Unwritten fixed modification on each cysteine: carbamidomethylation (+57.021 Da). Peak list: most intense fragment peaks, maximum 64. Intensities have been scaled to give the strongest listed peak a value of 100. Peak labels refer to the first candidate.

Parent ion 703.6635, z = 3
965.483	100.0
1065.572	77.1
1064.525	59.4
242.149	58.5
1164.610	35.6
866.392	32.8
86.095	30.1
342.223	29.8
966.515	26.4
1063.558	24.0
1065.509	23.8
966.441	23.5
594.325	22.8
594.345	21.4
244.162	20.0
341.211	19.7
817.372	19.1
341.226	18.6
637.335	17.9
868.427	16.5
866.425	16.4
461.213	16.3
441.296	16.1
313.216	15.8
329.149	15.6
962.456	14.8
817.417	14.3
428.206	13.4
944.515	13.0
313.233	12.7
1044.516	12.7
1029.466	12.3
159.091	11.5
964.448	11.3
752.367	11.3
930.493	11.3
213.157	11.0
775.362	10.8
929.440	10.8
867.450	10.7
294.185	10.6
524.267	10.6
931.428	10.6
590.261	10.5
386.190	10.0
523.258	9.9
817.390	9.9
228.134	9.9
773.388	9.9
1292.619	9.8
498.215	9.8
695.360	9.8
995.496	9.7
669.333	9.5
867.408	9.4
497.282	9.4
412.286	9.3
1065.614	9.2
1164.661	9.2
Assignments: y(2)+ +PK (244.162) | y(4)+ +GC (461.213) | y(5)+ +E (590.261) | y(7)+ +IN (817.390) | y(9)+ +NL (1044.516) | b(11)+ (1292.619) | immonium L/I (86.095)
Ranked matches:
* VNNTFSECLNLINEGCPK	0.90
PTMs: only the fixed ones | Elemental formula: C88H141N25O31S2 | Theoretical neutral mass: 2107.9667 Da | Matched intensity: 10% | Cleavages seen: 5 of 17 | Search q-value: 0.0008 | From protein: Cytoskeleton-associated protein 2 (CKAP2, Q8WWK9) | Residues: 423-440

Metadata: Taxon: Homo sapiens. The digest was prepared with trypsin. Source instrument: TripleTOF 5600.